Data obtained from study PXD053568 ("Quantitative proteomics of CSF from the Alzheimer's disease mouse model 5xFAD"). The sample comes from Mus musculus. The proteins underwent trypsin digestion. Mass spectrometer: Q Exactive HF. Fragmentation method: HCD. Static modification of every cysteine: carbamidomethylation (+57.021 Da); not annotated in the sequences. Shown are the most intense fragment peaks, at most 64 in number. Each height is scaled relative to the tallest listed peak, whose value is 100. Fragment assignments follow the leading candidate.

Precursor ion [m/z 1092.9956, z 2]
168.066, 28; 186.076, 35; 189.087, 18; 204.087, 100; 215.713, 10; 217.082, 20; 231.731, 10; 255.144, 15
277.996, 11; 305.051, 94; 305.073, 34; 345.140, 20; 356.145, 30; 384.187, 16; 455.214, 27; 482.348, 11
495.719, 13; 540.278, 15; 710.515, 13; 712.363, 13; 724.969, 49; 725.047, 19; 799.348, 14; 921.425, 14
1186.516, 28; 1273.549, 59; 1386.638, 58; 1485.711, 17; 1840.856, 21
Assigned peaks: {"y12": 1273.549, "y13": 1386.638, "internal PEE": 356.145, "y11": 1186.516, "internal PEEV": 455.214, "y17": 1840.856, "b3": 345.140, "b2": 217.082, "a2": 189.087, "y14": 1485.711, "y3": 384.187, "y2": 255.144, "y5": 540.278, "b7": 799.348, "y7": 712.363}
Putative peptide: SEQPEEVLSSEEETAGVEHV
Estimated probability: 99%
Mods: none
Precursor error: +2.8 ppm
Matched intensity: 46%
Bond coverage: 10 of 19
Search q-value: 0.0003
Protein's organism: Mus musculus
Cleavage: one end was not made by the enzyme